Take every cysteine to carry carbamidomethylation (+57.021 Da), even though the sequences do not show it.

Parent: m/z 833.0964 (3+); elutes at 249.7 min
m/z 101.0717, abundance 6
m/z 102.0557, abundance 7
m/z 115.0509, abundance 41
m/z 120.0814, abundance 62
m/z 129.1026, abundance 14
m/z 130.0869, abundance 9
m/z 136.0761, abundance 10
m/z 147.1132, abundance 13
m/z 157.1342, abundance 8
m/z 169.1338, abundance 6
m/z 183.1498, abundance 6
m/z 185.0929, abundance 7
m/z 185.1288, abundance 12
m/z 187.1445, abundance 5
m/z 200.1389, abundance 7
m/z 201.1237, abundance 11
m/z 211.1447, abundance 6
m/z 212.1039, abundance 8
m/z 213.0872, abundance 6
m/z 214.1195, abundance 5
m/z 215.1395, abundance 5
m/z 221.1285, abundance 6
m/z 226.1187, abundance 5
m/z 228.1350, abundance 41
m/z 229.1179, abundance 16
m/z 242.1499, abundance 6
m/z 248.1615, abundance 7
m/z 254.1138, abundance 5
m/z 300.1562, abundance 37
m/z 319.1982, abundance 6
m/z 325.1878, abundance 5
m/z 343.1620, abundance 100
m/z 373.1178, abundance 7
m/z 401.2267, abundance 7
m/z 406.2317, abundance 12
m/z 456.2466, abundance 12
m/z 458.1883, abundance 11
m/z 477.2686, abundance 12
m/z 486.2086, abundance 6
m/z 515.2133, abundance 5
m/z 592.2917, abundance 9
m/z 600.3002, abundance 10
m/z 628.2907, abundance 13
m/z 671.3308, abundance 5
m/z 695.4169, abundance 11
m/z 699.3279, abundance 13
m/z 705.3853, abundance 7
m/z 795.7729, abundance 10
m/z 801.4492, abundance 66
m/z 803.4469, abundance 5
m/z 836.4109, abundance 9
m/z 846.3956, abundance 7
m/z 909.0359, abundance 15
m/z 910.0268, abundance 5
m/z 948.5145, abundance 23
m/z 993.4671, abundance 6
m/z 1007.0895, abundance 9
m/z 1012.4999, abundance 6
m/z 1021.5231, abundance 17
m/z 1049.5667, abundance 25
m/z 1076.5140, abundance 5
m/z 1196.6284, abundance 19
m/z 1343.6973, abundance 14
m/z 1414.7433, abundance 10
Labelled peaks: y1 = 147.1132; y2 = 248.1615; y3 = 319.1982; y4 = 406.2317; y5 = 477.2686; y8 = 801.4492; y8(2+) = 401.2267; y9 = 948.5145; y10 = 1049.5667; y11 = 1196.6284; y12 = 1343.6973; y13 = 1414.7433; y20(2+) = 1021.5231; b1 = 115.0509; b2 = 228.1350; b3 = 343.1620; b4 = 456.2466; y1-18 = 129.1026; y1-17 = 130.0869; a2 = 200.1389; int LA-28 = 157.1342; int LP-28 = 183.1498; int PS = 185.0929; int LA = 185.1288; int LD-28 = 201.1237; int LP = 211.1447; int PN = 212.1039; int LD = 229.1179; int GLA = 242.1499; int EGL = 300.1562; int PNI = 325.1878; int PSSGE = 458.1883; int PSSGEG = 515.2133; immonium E = 102.0557; immonium F = 120.0814
Best hit: [+43.0058]-ALDLPSSGEGLAFFTFPNIASATK (0.99)
Calculated monoisotopic mass: 2496.2537 Da
Matched intensity: 75%
Observed mass: 2496.267 Da

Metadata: Source organism: Homo sapiens. Experimental condition: material: cell line; strain: IGROV1. Protein digestion was performed with trypsin. MS2 fragmentation method: HCD.